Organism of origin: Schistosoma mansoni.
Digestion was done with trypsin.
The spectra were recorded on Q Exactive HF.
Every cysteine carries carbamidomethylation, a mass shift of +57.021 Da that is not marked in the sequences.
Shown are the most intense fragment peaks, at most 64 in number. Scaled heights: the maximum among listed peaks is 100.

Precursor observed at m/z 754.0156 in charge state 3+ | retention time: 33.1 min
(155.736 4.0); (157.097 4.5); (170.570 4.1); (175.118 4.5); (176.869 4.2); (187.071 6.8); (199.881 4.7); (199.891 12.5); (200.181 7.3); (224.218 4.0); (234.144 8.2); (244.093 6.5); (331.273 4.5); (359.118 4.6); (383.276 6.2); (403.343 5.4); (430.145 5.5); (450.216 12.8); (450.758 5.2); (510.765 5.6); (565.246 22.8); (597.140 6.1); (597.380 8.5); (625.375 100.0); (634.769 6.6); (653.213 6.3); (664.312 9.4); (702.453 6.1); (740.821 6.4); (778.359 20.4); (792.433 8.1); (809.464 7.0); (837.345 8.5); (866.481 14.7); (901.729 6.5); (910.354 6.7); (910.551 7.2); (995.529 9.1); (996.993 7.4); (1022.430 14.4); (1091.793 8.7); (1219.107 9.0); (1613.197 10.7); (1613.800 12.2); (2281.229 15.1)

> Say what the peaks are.
y2 +SK at 234.144 | y4 +DT at 450.216 | y5 +D at 565.246 | y6 +V at 664.312 | y7 +N at 778.359 | y9 +DE at 1022.430 | b3 +RLI at 383.276 | b6 +GAN at 625.375 | b8 +PS at 809.464 | b9 +G at 866.481 | b10 +E at 995.529 | b8-17 at 792.433 | a6 at 597.380 | GE internal at 187.071 | EN internal at 244.093 | DEN internal at 359.118

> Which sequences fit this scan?
RLIGANPSGEGGEDENVDDTSK - 99%

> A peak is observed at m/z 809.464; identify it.
The ion at m/z 809.464 is b8, corresponding to the first 8 residues (RLIGANPS), charge 1+.

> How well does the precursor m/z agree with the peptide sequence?
The calculated m/z comes out at 754.0156, for an error of -0.1 ppm.

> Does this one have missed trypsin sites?
Total missed: 1 (after R1).

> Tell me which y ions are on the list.
y2, y4, y5, y6, y7 and y9.